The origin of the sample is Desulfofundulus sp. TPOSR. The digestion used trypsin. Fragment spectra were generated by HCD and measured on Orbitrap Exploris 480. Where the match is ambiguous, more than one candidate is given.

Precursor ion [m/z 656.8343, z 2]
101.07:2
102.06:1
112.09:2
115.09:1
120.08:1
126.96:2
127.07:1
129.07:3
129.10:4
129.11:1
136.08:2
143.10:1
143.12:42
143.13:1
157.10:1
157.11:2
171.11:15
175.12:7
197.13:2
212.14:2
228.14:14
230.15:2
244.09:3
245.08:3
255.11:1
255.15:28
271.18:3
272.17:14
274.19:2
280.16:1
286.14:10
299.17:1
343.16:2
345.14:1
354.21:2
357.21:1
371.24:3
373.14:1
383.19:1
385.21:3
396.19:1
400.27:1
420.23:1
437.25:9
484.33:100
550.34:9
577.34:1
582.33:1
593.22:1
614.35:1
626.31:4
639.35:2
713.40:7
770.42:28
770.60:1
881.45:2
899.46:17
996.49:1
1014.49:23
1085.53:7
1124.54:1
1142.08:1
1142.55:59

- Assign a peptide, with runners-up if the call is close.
  AVGADEGYIYVR - secure, 99%

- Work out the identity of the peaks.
  101.07: int(GA-CO) | 102.06: imm. E | 112.09: imm. R-NH3 | 129.07: int(GA) | 129.10: int(VG-CO) | 129.11: imm. R | 136.08: imm. Y | 143.12: a2 | 157.10: int(VG) | 157.11: y1-H2O | 171.11: b2 | 175.12: y1 | 228.14: b3 | 244.09: int(GAD) | 245.08: int(DE) | 271.18: a4 | 274.19: y2 | 299.17: b4 | 343.16: int(VGAD) | 373.14: int(GADE) | 396.19: b5-H2O | 420.23: y3-NH3 | 437.25: y3 | 550.34: y4 | 713.40: y5 | 770.42: y6 | 881.45: y7-H2O | 899.46: y7 | 1014.49: y8 | 1085.53: y9 | 1124.54: y10-H2O | 1142.55: y10

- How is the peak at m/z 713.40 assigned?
  It is y5 at m/z 713.40: the last 5 residues (YIYVR), charge 1+.

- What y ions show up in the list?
  y1, y2, y3, y4, y5, y6, y7, y8, y9 and y10.

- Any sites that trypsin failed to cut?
  None present.

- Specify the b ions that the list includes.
  b2, b3 and b4.